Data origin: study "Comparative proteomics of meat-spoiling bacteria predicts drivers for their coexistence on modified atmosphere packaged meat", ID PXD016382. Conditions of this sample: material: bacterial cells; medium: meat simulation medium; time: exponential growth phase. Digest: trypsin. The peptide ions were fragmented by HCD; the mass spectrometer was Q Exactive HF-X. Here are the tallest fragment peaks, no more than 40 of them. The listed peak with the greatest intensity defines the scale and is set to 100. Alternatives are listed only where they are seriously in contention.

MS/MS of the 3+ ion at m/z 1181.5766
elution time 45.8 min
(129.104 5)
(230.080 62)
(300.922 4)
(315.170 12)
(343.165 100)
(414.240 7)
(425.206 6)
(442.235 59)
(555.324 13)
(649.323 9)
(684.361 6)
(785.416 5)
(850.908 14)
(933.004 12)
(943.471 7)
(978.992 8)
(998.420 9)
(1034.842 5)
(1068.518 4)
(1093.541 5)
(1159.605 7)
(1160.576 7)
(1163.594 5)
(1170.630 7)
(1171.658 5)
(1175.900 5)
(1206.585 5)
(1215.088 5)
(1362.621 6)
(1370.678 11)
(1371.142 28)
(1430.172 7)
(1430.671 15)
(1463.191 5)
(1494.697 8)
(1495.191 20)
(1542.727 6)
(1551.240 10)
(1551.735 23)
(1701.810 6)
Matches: {"DNLVIETW(+15.99)QQDEVAGKPGAINHISM(+15.99)DTTNADK": "very low"}
Observed mass: 3541.708 Da
Peaks accounted for:
649.32	y6
998.42	y9
1362.62	y12
850.91	y16²⁺
943.47	y18²⁺
978.99	y19²⁺
1430.17	y26²⁺
1494.70	y27²⁺
1551.24	y28²⁺
230.08	b2
343.17	b3
442.24	b4
555.32	b5
684.36	b6
785.42	b7
129.10	y1-H2O
1370.68	y25-H2O²⁺
1371.14	y25-NH3²⁺
1542.73	y28-NH3²⁺
425.21	b4-NH3
315.17	a3
414.24	a4
1175.90	precursor-NH3³⁺
1430.67	y26²⁺+i
1495.19	y27²⁺+i
1551.74	y28²⁺+i